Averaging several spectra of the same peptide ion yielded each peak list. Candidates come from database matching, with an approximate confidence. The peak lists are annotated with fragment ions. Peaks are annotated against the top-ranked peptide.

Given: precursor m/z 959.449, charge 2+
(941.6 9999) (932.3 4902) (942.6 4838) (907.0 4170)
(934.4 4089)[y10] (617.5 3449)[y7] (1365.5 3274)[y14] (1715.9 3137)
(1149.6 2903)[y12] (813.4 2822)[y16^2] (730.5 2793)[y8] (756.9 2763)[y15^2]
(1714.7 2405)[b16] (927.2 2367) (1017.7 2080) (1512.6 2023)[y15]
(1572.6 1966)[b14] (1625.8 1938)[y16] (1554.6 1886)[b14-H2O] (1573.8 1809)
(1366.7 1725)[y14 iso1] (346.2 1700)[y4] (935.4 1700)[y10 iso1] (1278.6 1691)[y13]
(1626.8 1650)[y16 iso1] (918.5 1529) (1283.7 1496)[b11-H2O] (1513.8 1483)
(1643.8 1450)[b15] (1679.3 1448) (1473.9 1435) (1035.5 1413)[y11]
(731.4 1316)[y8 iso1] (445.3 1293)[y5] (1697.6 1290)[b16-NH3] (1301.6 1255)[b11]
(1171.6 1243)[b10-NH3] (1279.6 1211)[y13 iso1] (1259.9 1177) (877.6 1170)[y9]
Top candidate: EYIFSENTGM(+15.99)LGDVAAGK
Probability: 0.99
Calculated monoisotopic mass: 1916.8826 Da
Intensity explained: 57%
Protein match: 1,3-beta-glucan synthase component bgs1 (bgs1, Q10287)
Residues: 1033-1050
Taxon: Schizosaccharomyces pombe

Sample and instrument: The sample was prepared from Schizosaccharomyces pombe. Note that fragmentation was by CID. Fragment tolerance: 0.5 m/z.